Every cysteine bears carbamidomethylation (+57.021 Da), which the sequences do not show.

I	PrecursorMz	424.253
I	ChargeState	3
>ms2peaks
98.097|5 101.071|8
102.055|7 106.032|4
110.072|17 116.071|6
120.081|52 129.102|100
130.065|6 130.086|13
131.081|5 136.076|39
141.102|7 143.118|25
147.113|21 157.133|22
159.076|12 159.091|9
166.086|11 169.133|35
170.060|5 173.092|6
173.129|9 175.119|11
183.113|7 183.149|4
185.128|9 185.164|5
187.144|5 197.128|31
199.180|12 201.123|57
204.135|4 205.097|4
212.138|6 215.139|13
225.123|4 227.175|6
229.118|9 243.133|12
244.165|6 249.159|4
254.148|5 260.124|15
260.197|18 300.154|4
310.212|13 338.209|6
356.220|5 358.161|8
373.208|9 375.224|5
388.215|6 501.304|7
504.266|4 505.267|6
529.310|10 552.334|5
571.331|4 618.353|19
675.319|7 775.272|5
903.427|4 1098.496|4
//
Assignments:
| m/z | ion |
|---|---|
| 102.055 | immonium E |
| 129.102 | y1-H2O |
| 130.086 | y1-NH3 |
| 147.113 | y1 |
| 244.165 | y2 |
| 373.208 | b4 |
Proposed peptides:
1) SVVSLKRGAEPK, probability 90%
Modified residues: none; Chemical formula: C55H99N17O17; Share of listed intensity explained: 20%; Bonds covered: 3 of 11; Taxon: Mus musculus; Measured neutral mass: 1269.737 Da; Stretches of unproven order: S1-S4, L5-E10

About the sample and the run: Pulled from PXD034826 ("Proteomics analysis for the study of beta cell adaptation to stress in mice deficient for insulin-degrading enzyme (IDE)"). Sampled organism(s): Mus musculus. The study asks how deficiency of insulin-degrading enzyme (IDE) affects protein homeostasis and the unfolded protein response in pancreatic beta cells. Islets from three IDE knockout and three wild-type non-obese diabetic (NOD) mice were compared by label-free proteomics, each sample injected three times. Sample conditions: strain: NOD; material: pancreatic islets. Protease for the digest: trypsin. These spectra were measured on timsTOF. Processing: isotope clusters collapsed and converted to charge 1; other peaks left as measured.